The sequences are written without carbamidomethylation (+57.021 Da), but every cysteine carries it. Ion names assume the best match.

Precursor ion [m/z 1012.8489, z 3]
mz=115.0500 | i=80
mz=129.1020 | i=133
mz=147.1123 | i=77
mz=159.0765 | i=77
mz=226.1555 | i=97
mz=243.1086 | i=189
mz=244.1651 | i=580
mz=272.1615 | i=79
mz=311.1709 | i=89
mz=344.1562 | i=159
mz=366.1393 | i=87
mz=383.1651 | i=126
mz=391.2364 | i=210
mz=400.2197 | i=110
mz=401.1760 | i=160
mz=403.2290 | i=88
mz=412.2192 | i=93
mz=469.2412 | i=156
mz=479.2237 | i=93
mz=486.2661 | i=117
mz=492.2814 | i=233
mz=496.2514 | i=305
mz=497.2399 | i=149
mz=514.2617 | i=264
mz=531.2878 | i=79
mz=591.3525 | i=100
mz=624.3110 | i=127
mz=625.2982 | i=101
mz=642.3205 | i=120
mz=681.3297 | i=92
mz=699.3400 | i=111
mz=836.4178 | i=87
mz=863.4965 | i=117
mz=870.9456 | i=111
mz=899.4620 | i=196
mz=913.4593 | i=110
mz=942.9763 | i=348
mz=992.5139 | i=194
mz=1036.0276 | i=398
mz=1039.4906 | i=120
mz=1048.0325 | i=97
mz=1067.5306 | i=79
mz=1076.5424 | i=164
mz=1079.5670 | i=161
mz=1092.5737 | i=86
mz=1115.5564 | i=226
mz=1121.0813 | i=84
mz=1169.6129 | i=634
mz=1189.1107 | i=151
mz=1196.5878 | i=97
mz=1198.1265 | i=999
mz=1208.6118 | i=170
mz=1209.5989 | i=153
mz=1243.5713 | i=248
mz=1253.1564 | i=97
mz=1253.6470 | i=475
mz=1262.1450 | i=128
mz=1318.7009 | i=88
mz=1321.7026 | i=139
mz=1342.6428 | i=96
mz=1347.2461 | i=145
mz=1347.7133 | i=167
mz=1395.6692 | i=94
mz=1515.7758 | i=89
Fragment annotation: 147.11 y1 | 244.17 y2 | 391.24 y3 | 492.28 y4 | 591.35 y5 | 863.50 y8 | 1079.57 y10 | 1208.61 y11 | 1321.70 y12 | 1515.78 y14 | 870.95 y16²⁺ | 899.46 y17²⁺ | 942.98 y18²⁺ | 992.51 y19²⁺ | 1036.03 y20²⁺ | 1092.57 y21²⁺ | 1121.08 y22²⁺ | 1169.61 y23²⁺ | 1198.13 y24²⁺ | 1262.15 y25²⁺ | 1318.70 y26²⁺ | 115.05 b2 | 243.11 b3 | 344.16 b4 | 401.18 b5 | 514.26 b6 | 642.32 b7 | 699.34 b8 | 129.10 y1-H2O | 226.16 y2-H2O | 531.29 y10-H2O²⁺ | 1189.11 y24-H2O²⁺ | 1253.16 y25-H2O²⁺ | 1253.65 y25-NH3²⁺ | 383.17 b5-H2O | 496.25 b6-H2O | 497.24 b6-NH3 | 624.31 b7-H2O | 625.30 b7-NH3 | 681.33 b8-H2O | 486.27 a6 | 159.08 int TG | 272.16 int TGL | 400.22 int QTGL
Putative peptide: GGQTGLQGPGLSVSGPQGHLESESGKVTFPK
Certainty: confident, 99%
Close rivals: nothing close
Mods: none | Formula: C131H210N38O45 | Monoisotopic mass: 3035.5312 Da | Error: -2.1 ppm | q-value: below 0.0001 | Species: Mus musculus | Neutral mass: 3035.525 Da

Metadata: The sample was obtained from Mus musculus. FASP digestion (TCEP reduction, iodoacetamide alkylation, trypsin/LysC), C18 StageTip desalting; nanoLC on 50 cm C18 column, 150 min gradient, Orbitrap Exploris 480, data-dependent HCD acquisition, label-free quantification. Proteins were cut into peptides with trypsin. Acquisition details: instrument Orbitrap Exploris 480, fragmentation HCD.